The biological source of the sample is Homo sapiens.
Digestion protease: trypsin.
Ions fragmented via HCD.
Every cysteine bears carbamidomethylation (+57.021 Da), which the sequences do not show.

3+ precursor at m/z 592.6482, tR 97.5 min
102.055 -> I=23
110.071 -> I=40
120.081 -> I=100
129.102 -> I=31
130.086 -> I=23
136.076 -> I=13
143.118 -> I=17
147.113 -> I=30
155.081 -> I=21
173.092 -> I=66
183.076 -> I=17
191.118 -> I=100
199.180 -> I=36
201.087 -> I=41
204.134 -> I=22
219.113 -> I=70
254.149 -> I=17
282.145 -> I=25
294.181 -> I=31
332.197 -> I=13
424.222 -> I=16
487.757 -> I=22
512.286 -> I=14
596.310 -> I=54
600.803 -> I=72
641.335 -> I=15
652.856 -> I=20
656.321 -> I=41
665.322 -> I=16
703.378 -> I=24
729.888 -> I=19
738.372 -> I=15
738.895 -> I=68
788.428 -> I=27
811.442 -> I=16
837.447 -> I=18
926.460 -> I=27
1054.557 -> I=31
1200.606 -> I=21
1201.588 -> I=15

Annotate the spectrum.
102.055  a1
110.071  immonium H
120.081  immonium F
129.102  y1-H2O
130.086  y1-NH3
147.113  y1
173.092  a2
183.076  b2-H2O
191.118  internal FA-CO
201.087  b2
219.113  internal FA
282.145  b3-H2O
294.181  y2
512.286  y4
596.310  y10(2+)
641.335  y5
652.856  y11(2+)
703.378  y12(2+)
729.888  y13-H2O(2+)
738.895  y13(2+)
788.428  y14(2+)
811.442  y7
926.460  y8
1054.557  y9

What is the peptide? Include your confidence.
1) EAVATLHKDGIEFAFK [confident]

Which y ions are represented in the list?
y1, y2, y4, y5, y7, y8, y9, y10, y11, y12, y13 and y14.

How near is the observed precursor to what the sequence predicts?
Calculated m/z: 592.6491; error: -1.5 ppm.